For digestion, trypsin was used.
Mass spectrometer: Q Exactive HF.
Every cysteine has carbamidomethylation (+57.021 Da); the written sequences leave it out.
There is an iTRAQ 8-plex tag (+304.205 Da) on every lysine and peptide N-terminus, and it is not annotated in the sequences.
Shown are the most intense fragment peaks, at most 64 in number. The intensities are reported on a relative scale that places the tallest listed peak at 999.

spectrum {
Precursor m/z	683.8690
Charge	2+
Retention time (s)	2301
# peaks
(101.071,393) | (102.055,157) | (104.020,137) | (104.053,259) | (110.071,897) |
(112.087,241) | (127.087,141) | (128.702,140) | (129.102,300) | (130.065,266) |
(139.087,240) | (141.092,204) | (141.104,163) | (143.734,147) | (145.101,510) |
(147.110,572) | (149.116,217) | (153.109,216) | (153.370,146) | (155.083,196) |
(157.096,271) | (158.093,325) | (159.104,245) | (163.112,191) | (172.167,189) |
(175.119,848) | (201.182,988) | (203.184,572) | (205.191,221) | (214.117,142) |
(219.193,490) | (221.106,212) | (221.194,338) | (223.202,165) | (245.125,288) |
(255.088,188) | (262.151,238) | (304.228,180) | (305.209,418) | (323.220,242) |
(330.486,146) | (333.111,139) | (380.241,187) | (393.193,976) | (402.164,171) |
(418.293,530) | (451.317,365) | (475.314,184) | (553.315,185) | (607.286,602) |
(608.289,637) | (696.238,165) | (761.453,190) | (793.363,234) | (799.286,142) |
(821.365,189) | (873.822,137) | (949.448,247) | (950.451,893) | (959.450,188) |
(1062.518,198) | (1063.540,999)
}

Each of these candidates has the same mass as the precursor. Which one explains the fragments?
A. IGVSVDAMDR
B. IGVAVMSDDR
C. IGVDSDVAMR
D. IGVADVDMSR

The answer is D. How many b and y ions match? 5 for A, 5 for B, 5 for C and 8 for D.

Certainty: 99%
Fragment annotation:
immonium M: 104.053
immonium R-NH3: 112.087
y1-NH3: 158.093
y1: 175.119
y2-NH3: 245.125
y2: 262.151
y3: 393.193
b1: 418.293
b2: 475.314
y5: 607.286
y7: 793.363
y9: 949.448